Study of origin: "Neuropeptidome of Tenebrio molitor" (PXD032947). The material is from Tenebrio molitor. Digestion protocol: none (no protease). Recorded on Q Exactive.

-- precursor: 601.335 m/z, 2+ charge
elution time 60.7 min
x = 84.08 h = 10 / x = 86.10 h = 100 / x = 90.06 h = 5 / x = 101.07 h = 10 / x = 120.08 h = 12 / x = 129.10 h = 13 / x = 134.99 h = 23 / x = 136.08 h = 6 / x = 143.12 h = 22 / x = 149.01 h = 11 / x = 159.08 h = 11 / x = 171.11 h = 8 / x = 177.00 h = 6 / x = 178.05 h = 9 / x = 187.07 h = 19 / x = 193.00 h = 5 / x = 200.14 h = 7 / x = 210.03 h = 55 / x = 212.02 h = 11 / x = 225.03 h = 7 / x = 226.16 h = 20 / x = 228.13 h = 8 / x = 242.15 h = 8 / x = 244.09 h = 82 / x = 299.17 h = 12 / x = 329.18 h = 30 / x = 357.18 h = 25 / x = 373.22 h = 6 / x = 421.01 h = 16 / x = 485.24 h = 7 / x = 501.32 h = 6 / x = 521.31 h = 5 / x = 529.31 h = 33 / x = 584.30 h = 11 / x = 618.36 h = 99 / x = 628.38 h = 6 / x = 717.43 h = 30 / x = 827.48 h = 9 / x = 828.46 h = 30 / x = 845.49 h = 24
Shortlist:
* DAGIQVPKFGVA: 0.99
Intensity explained: 74%
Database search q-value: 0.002
Order not fixed by the main ion series: D1-A2, K8-V11
Fragment ions: {"84.08": "imm K-NH3", "86.10": "imm L/I", "90.06": "y1", "101.07": "imm Q", "120.08": "imm F", "159.08": "a2", "171.11": "y2-H2O", "187.07": "b2", "226.16": "int. PK", "228.13": "y3-H2O", "242.15": "int. IQ", "244.09": "b3", "299.17": "int. GIQ", "329.18": "a4", "357.18": "b4", "373.22": "int. PKF", "485.24": "b5", "521.31": "y5", "529.31": "int. PKFGV", "584.30": "b6", "618.36": "y6", "717.43": "y7", "828.46": "y8-NH3", "845.49": "y8"}